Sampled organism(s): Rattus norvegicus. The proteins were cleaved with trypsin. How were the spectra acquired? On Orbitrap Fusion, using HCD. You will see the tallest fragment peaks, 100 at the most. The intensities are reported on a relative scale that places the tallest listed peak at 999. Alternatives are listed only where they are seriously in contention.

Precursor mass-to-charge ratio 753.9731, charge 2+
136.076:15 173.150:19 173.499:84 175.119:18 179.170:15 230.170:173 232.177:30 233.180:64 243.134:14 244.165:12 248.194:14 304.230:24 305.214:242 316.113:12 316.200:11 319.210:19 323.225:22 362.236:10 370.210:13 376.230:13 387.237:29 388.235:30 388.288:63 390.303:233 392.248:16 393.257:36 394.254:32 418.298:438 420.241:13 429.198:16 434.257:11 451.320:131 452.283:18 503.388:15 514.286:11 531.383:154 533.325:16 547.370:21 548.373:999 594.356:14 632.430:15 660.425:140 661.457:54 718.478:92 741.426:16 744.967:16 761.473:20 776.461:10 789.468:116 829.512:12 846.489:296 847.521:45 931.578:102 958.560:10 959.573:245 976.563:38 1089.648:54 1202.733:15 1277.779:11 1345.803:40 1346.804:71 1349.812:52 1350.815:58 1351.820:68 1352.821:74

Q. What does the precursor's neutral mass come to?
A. Using (m/z − 1.00728) × 2, the mass is 1505.932 Da.

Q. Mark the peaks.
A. {"y1 +K[+304.2071]": 451.320, "y2 +P": 548.373, "y3 +L": 661.457, "y4 +G": 718.478, "y5 +E": 847.521, "y6 +E": 976.563, "y7 +L": 1089.648, "b1 +[+304.2071]-I": 418.298, "b2 +L": 531.383, "b3 +E": 660.425, "b4 +E": 789.468, "b5 +G": 846.489, "b6 +L": 959.573, "y5-H2O": 829.512, "y6-H2O": 958.560, "a1": 390.303, "a2": 503.388, "a3": 632.430, "a4": 761.473, "a6": 931.578, "parent-H2O++": 744.967, "int(LE)": 243.134, "int(EEG)": 316.113, "int(LEEG)": 429.198, "intact tag": 305.214}

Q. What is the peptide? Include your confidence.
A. [+304.2071]-ILEEGLPK[+304.2071]
Chance of being right: 99%